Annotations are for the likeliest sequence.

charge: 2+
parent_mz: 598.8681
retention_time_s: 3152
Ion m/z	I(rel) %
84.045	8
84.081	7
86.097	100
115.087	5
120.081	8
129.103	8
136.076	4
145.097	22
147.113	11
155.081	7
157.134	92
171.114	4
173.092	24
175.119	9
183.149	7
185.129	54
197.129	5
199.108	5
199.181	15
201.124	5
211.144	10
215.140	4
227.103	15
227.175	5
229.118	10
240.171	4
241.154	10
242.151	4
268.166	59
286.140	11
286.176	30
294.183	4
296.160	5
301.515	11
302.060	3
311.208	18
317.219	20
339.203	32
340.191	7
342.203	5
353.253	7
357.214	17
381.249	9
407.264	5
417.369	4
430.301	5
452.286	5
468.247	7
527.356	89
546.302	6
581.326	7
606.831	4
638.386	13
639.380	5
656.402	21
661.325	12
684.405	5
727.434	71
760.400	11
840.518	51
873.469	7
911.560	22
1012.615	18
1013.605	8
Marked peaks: immonium E-18 = 84.045, immonium K-17 = 84.081, immonium L/I = 86.097, y1-18 = 129.103, int(TA-28) = 145.097, y1 = 147.113, int(TA-18) = 155.081, a2 = 157.134, int(LG) = 171.114, int(TA) = 173.092, int(PL-28) = 183.149, b2 = 185.129, int(LT-18) = 197.129, int(EP-28) = 199.108, int(PL) = 211.144, int(LT) = 215.140, int(EP) = 227.103, b3-18 = 268.166, b3 = 286.176, y3 = 317.219, b4-18 = 339.203, b4 = 357.214, int(PLGL) = 381.249, y4 = 430.301, b5-18 = 452.286, y5 = 527.356, y6-18 = 638.386, y6-17 = 639.380, y6 = 656.402, y7 = 727.434, y8 = 840.518, y9 = 911.560, y10 = 1012.615
Candidate: ALTALAEPLGLK, almost certain, 99%
Mods: none
Molecular formula: C55H97N13O16
Theoretical neutral mass: 1195.7176 Da
Bonds covered: 9 of 11
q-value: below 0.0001
Measured neutral mass: 1195.722 Da
Order not fixed by the main ion series: A1-L2, G10-L11

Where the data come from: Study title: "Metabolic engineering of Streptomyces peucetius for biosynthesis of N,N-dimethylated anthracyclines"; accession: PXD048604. Sample organism: Streptomyces peucetius subsp. caesius. Proteins were cut into peptides with trypsin. Precursors were fragmented using HCD; instrument: Q Exactive HF.